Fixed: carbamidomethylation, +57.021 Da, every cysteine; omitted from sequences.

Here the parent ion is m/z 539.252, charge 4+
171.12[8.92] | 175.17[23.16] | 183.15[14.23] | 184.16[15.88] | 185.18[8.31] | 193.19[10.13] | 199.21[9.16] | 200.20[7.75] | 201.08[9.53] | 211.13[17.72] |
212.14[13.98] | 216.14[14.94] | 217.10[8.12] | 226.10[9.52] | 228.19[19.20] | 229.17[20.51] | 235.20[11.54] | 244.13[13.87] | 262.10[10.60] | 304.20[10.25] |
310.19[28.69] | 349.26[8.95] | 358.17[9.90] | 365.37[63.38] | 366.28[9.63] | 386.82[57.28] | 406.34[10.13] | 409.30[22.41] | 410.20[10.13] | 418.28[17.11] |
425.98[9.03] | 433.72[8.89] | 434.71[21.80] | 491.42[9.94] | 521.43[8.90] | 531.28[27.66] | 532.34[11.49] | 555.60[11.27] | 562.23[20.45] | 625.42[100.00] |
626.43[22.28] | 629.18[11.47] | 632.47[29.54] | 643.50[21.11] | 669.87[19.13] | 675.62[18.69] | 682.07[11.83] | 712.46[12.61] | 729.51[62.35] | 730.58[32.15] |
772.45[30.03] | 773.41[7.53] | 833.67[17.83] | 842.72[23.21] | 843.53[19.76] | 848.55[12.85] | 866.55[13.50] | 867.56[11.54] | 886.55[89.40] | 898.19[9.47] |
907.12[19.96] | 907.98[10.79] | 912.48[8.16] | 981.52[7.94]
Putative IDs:
  INNEDN(-17.03)SQFKDHPTLNER - 0.35
  INNEDNSQ(-17.03)FKDHPTLNER - 0.30
  INN(-17.03)EDNSQFKDHPTLNER - 0.10
Measured neutral mass: 2152.979 Da
Annotated peaks, assuming the first: 175.17 (y(1)) | 304.20 (y(2)) | 418.28 (y(3)) | 531.28 (y(4)) | 632.47 (y(5)) | 729.51 (y(6)) | 365.37 (y(6)^2) | 866.55 (y(7)) | 981.52 (y(8)) | 555.60 (y(9)^2) | 629.18 (y(10)^2) | 842.72 (y(14)^2) | 907.12 (y(15)^2) | 228.19 (b(2)) | 211.13 (b(2)-NH3) | 491.42 (y(8)^2 or y(12)^3) | 532.34 (y(4)+i) | 730.58 (y(6)+i)

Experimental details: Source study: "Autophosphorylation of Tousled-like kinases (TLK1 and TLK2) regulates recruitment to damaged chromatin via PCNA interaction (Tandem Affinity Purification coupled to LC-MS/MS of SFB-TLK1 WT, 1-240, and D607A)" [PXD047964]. Material from Homo sapiens was analysed. Sample details: strain: HEK293T; material: cells; treatment: tandem affinity purification with SFB-TLK1 bait; extract: streptavidin and S-protein affinity purified complexes. Proteins were digested with trypsin. Measured on Orbitrap Fusion Lumos. Fragments were measured at unit resolution, so match them within 0.5 m/z.